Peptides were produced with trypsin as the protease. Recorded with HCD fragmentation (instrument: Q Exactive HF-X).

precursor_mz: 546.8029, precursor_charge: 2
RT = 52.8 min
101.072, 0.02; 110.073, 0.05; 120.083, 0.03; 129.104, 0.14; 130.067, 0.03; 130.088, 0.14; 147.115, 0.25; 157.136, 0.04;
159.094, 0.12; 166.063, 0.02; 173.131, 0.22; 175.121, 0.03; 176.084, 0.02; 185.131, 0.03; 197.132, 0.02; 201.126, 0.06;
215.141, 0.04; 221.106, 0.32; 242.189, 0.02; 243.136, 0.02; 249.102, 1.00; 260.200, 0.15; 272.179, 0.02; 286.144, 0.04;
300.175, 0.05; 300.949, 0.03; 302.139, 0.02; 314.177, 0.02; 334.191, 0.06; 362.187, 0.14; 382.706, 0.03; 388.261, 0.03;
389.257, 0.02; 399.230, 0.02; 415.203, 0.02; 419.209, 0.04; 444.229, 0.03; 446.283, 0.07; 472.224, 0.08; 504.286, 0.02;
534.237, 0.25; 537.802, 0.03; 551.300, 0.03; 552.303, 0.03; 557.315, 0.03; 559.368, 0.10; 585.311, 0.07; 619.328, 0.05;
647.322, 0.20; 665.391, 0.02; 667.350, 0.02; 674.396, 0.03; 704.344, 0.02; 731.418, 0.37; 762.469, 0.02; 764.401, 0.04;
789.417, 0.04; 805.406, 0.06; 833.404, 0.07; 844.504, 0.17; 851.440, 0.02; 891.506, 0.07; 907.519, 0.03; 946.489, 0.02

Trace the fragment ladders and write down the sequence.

For precursor m/z 546.8029 and charge 2+: neutral mass 1091.591 Da.

Series: y; read from: C-terminus; start: water plus a proton (19.018):
y1 147.115: +128.097 = K
y2 260.200: +113.085 = L/I
y3 446.283: +186.083 = W
y4 559.368: +113.085 = L/I
y5 674.396: +115.028 = D
y6 731.418: +57.022 = G
y7 844.504: +113.086 = L/I
Remainder from the last y ion to MH+: 248.09 = a gap, perhaps M(+15.99) + T

b series | from N-terminus | start H+ (1.007):
b2 249.102: +248.095 = a gap, perhaps M(+15.99) + T
b3 362.187: +113.085 = L/I
b4 419.209: +57.022 = G
b5 534.237: +115.028 = D
b6 647.322: +113.085 = L/I
b7 833.404: +186.082 = W
b8 946.489: +113.085 = L/I
Gap between the last b ion and the whole peptide (MH+, less water): 128.10 = K

Result: {248.095}LGDLWLK, incomplete where a mass is shown. Each L may be isoleucine.

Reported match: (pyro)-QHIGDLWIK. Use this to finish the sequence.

Gap 248.095 -> (pyro)-QH (248.091)
The whole peptide comes to 1091.576 Da, against 1091.591 measured.

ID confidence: 0.99
Peak labels: b2 = 249.102, y6 = 731.418, a2 = 221.106, y1 = 147.115, b5 = 534.237, b6 = 647.322, y7 = 844.504, y2 = 260.200, y1-NH3 = 130.088, y1-H2O = 129.104, b3 = 362.187, immonium W = 159.094, y4 = 559.368, int GDLW = 472.224, b7 = 833.404, y3 = 446.283, a3 = 334.191, a7 = 805.406, immonium H = 110.073, a6 = 619.328, int LW = 300.175, int IGD = 286.144, b4 = 419.209, y5 = 674.396, prec-H2O(2+) = 537.802, b8 = 946.489, int LW-CO = 272.179, int IGDL = 399.230, y2-H2O = 242.189, int DLW = 415.203, immonium Q = 101.072